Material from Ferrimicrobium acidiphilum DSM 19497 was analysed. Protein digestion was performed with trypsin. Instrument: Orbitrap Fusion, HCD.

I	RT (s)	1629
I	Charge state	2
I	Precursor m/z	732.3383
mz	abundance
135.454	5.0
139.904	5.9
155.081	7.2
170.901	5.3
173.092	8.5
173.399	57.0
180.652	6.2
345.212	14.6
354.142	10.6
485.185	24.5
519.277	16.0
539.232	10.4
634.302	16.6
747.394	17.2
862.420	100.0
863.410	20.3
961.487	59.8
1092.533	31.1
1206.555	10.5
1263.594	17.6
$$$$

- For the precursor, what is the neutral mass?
  A neutral mass of 1462.662 Da follows from (m/z − 1.00728) × 2.

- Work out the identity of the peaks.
  345.21  y3
519.28  y5
634.30  y6
747.39  y7
862.42  y8
961.49  y9
1092.53  y10
1206.56  y11
1263.59  y12
354.14  b4-H2O
485.19  b5-H2O
173.09  a2

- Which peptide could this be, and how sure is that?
  EAGNMVDLDSSPTK
Confidence: high

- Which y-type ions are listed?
  y3, y5, y6, y7, y8, y9, y10, y11 and y12.

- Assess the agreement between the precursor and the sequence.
  The deviation from the calculated m/z of 732.3378 is +0.7 ppm.

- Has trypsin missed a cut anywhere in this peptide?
  No.